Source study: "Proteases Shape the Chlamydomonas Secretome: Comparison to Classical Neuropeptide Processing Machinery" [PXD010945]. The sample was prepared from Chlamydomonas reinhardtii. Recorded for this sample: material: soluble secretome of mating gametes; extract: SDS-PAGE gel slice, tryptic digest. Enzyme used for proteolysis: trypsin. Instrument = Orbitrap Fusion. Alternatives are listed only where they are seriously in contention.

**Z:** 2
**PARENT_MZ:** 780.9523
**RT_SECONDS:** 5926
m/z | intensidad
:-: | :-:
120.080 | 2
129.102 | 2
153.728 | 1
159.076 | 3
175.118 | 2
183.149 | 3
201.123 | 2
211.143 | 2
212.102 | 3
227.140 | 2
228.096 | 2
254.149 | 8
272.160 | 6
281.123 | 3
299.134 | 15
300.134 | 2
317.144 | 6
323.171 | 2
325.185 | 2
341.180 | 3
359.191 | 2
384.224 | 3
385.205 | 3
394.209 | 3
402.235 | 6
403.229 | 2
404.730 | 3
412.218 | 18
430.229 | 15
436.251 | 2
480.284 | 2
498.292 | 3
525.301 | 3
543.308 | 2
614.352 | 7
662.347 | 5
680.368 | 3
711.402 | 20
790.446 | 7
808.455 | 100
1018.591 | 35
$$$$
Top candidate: LSASALPLPPPEQLK
Estimated confidence: firm
Modifications: none
Molecular formula: C72H121N17O21
Calculated mass: 1559.8923 Da
Mass error: -1.4 ppm
Explained intensity: 83%
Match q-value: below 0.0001
Ions assigned:
- 614.352: y5
- 711.402: y6
- 808.455: y7
- 404.730: y7++
- 1018.591: y9
- 201.123: b2
- 272.160: b3
- 359.191: b4
- 430.229: b5
- 543.308: b6
- 129.102: y1-H2O
- 790.446: y7-H2O
- 254.149: b3-H2O
- 341.180: b4-H2O
- 412.218: b5-H2O
- 525.301: b6-H2O
- 402.235: a5
- 159.076: internal-SA
- 183.149: internal-LP-CO
- 211.143: internal-LP
- 317.144: internal-SASA
- 662.347: internal-PPPEQL